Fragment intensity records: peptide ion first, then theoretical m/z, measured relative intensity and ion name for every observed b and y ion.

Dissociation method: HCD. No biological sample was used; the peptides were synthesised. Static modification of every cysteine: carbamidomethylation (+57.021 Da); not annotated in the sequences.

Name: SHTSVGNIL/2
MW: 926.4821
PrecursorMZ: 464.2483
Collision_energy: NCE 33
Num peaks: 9
132.102 39 y1+
225.098 36 b2+
245.186 10 y2+
326.146 25 b3+
413.178 16 b4+
512.246 21 b5+
569.268 31 b6+
683.311 100 b7+
796.395 12 b8+

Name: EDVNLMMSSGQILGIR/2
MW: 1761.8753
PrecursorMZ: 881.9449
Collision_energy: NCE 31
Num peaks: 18
175.119 15 y1+
245.077 19 b2+
288.203 4 y2+
344.145 8 b3+
345.224 17 y3+
458.188 11 b4+
458.309 12 y4+
571.272 14 b5+
571.393 5 y5+
699.451 3 y6+
702.313 6 b6+
756.473 17 y7+
843.505 27 y8+
930.537 75 y9+
1061.577 96 y10+
1192.618 100 y11+
1305.702 20 y12+
1419.745 15 y13+

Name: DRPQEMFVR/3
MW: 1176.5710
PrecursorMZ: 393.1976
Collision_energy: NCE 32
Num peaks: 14
175.119 71 y1+
211.132 3 y3++
249.127 2 b4++
272.135 31 b2+
274.187 34 y2+
313.648 3 b5++
369.188 6 b3+
421.256 100 y3+
497.247 34 b4+
552.296 41 y4+
626.289 44 b5+
681.339 10 y5+
757.330 4 b6+
809.397 2 y6+

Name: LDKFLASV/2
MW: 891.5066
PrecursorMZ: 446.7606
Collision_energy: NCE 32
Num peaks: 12
118.086 73 y1+
205.118 100 y2+
229.118 13 b2+
276.155 3 y3+
344.705 1 b6++
357.213 11 b3+
504.282 40 b4+
617.366 16 b5+
664.403 22 y6+
688.403 21 b6+
775.435 11 b7+
779.430 20 y7+

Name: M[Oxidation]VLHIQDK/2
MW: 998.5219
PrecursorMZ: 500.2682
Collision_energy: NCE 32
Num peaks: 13
147.113 100 y1+
247.111 38 b2+
262.140 32 y2+
320.674 12 y5++
360.195 22 b3+
377.216 16 y6++
390.198 18 y3+
497.254 14 b4+
503.282 31 y4+
610.338 13 b5+
640.341 80 y5+
738.397 22 b6+
753.425 72 y6+

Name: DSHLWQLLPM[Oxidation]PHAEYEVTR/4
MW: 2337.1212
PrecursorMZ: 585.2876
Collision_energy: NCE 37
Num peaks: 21
175.119 8 y1+
320.148 2 b5++
340.125 31 b3+
375.235 8 y3+
384.177 7 b6++
449.212 2 y11+++
453.209 38 b4+
502.743 44 y8++
504.278 5 y4+
551.270 50 y9++
624.788 8 y10++
639.289 24 b5+
667.341 16 y5+
673.314 38 y11++
729.856 5 y12++
767.347 54 b6+
796.384 17 y6+
867.421 45 y7+
880.431 29 b7+
1004.480 13 y8+
1101.532 100 y9+

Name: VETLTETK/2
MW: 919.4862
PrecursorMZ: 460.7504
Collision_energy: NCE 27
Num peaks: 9
147.113 1 y1+
229.118 42 b2+
248.160 13 y2+
330.166 6 b3+
377.203 3 y3+
478.251 17 y4+
591.335 12 y5+
692.383 100 y6+
821.425 34 y7+

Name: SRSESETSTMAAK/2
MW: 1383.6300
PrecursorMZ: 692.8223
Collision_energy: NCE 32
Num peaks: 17
147.113 75 y1+
218.150 100 y2+
244.140 9 b2+
289.187 53 y3+
420.228 13 y4+
460.215 21 b4+
548.732 8 b10++
676.290 20 b6+
709.355 8 y7+
777.337 19 b7+
864.369 16 b8+
925.430 9 y9+
965.417 64 b9+
1096.458 64 b10+
1141.504 14 y11+
1167.495 82 b11+
1238.532 58 b12+

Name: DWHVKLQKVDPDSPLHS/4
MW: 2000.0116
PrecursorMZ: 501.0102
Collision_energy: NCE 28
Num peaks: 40
106.050 6 y1+
227.126 32 y4++
243.109 40 y2+
270.642 18 y5++
302.114 18 b2+
333.672 4 b5++
356.193 12 y3+
376.682 92 y7++
378.885 8 b9+++
390.214 4 b6++
417.228 100 b10+++
434.196 2 y8++
439.172 24 b3+
445.902 2 y12+++
449.579 26 b11+++
453.246 70 y4+
454.243 18 b7++
487.921 90 b12+++
488.600 30 y13+++
516.932 40 b13+++
518.290 6 b8++
521.623 10 y14+++
538.241 10 b4+
540.278 64 y5+
549.283 12 b14+++
567.309 62 y15+++
567.825 20 b9++
586.977 2 b15+++
625.338 94 b10++
629.336 4 y16+++
632.664 4 b16+++
655.305 16 y6+
666.336 4 b5+
668.349 6 y12++
673.864 4 b11++
731.378 16 b12++
732.396 6 y13++
752.357 40 y7+
774.894 22 b13++
907.478 2 b7+

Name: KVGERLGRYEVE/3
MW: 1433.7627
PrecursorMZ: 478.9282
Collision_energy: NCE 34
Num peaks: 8
148.060 6 y1+
247.129 3 y2+
511.275 4 y8++
594.828 3 b10++
604.307 63 y10++
653.841 100 y11++
752.357 1 y6+
865.441 2 y7+

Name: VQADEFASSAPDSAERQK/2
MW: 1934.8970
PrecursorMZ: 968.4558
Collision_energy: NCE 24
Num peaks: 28
228.134 23 b2+
299.171 9 b3+
414.198 9 b4+
431.272 18 y3+
543.241 9 b5+
560.315 9 y4+
690.309 18 b6+
697.339 5 y13++
718.384 55 y6+
761.346 18 b7+
761.860 59 y14++
819.374 18 y15++
848.378 9 b8+
854.892 50 y16++
895.403 9 b17++
918.922 23 y17++
930.464 100 y8+
935.411 9 b9+
1001.501 36 y9+
1006.448 18 b10+
1088.533 27 y10+
1175.565 59 y11+
1218.527 9 b12+
1246.602 45 y12+
1393.671 23 y13+
1522.713 5 y14+
1661.740 5 b16+
1708.777 14 y16+

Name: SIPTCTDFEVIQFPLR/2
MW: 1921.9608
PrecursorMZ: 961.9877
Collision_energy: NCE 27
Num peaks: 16
175.119 3 y1+
201.123 3 b2+
385.256 16 y3+
532.324 15 y4+
660.383 14 y5+
762.879 3 y12++
773.467 17 y6+
861.930 100 y14++
872.535 11 y7+
1001.578 11 y8+
1148.646 9 y9+
1263.673 8 y10+
1364.721 10 y11+
1524.752 7 y12+
1625.799 2 y13+
1722.852 5 y14+

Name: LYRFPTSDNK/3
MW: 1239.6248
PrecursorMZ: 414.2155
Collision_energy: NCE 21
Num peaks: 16
147.113 2 y1+
261.156 19 y2+
277.155 2 b2+
290.666 5 b4++
331.161 4 y6++
339.192 9 b5++
376.183 1 y3+
389.716 9 b6++
433.256 2 b3+
463.215 19 y4+
482.746 34 y8++
490.745 9 b8++
564.278 100 y9++
580.324 10 b4+
661.315 4 y6+
778.425 1 b6+